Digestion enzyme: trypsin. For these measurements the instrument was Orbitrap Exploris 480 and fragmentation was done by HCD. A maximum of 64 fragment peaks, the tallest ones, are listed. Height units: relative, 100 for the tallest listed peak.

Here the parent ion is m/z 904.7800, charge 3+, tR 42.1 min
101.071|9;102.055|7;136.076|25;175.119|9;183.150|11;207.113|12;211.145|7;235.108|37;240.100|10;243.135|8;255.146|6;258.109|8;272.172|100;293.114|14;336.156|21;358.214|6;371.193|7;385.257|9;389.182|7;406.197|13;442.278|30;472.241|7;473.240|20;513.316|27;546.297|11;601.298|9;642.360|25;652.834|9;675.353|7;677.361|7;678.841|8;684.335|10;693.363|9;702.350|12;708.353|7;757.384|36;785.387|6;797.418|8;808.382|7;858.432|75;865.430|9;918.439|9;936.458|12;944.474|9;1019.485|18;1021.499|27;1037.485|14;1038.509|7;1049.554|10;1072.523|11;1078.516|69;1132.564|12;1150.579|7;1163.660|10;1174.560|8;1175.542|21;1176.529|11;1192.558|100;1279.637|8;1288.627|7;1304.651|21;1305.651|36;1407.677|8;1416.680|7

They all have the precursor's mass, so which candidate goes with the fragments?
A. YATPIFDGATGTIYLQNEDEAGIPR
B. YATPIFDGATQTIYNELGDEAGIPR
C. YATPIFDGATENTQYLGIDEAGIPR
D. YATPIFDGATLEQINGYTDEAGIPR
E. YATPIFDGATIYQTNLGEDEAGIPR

Option: D; peptide: YATPIFDGATLEQINGYTDEAGIPR.

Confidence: very high
Peak assignments:
- y1, 175.12
- y2, 272.17
- y3, 385.26
- y4, 442.28
- y5, 513.32
- y6, 642.36
- y7, 757.38
- y8, 858.43
- y9, 1021.50
- y10, 1078.52
- y11, 1192.56
- y12, 1305.65
- b2, 235.11
- b3, 336.16
- b5, 546.30
- b6, 693.36
- b7, 808.38
- b9, 936.46
- b10, 1037.49
- b11, 1150.58
- b12, 1279.64
- b13, 1407.68
- y2-NH3, 255.15
- y11-H2O, 1174.56
- y11-NH3, 1175.54
- y12-NH3, 1288.63
- y13-NH3, 1416.68
- y13-H2O^2, 708.35
- b6-H2O, 675.35
- b9-H2O, 918.44
- b10-H2O, 1019.49
- b11-H2O, 1132.56
- a2, 207.11
- internal PI-CO, 183.15
- internal PI, 211.15
- internal EQ-H2O, 240.10
- internal LE, 243.14
- internal EQ, 258.11
- internal PIF, 358.21
- internal LEQ, 371.19
- internal TLEQ, 472.24
- internal PIFD, 473.24
- internal PIFDGA, 601.30
- immonium Q, 101.07
- immonium E, 102.06
- immonium Y, 136.08